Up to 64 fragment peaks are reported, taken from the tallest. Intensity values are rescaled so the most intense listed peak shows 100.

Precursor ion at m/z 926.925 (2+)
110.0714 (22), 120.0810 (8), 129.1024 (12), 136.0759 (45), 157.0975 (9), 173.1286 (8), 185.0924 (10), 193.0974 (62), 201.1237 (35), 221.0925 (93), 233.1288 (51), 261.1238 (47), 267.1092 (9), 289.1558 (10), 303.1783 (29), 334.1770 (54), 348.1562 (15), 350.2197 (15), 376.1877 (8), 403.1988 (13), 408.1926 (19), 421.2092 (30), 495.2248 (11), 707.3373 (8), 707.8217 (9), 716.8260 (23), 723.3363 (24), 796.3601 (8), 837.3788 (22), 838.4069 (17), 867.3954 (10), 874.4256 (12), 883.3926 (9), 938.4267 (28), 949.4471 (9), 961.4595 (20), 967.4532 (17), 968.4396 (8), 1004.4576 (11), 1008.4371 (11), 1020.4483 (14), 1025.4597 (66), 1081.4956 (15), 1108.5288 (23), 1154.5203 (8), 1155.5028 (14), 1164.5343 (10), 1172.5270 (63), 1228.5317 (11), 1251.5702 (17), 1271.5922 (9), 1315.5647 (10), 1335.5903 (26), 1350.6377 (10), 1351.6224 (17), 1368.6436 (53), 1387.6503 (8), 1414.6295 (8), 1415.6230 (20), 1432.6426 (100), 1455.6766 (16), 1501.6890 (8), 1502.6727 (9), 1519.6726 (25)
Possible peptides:
* GYLSPYFSTNKENM(ox)SV: 99%
Monoisotopic mass: 1851.8349 Da
Share of listed intensity explained: 78%
Ion assignments: 1432.64 -> y12, 221.09 -> b2, 1025.46 -> y9, 1172.53 -> y10, 193.10 -> a2, 334.18 -> b3, 1368.64 -> y12-CH4SO, 233.13 -> internal PY-CO, 261.12 -> internal PY, 136.08 -> imm(Y), 201.12 -> internal LS, 421.21 -> b4, 938.43 -> y8, 1335.59 -> y11, 1519.67 -> y13, 723.34 -> y6, 1108.53 -> y10-CH4SO, 716.83 -> y12²⁺, 837.38 -> y7, 961.46 -> y9-CH4SO, 1415.62 -> y12-NH3, 408.19 -> internal PYF, 1455.68 -> y13-CH4SO, 348.16 -> internal SPY, 1155.50 -> y10-NH3, 403.20 -> b4-H2O, 874.43 -> y8-CH4SO, 1008.44 -> y9-NH3, 495.22 -> internal SPYF, 185.09 -> internal SP, 1271.59 -> y11-CH4SO, 1502.67 -> b13 isotope, 157.10 -> internal SP-CO, 707.82 -> y12-H2O²⁺, 120.08 -> imm(F), 173.13 -> internal LS-CO, 1414.63 -> y12-H2O, 1501.69 -> b13, 1387.65 -> b12, 1154.52 -> y10-H2O

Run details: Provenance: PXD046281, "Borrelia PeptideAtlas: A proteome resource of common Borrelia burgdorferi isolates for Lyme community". Species of origin: Borreliella burgdorferi.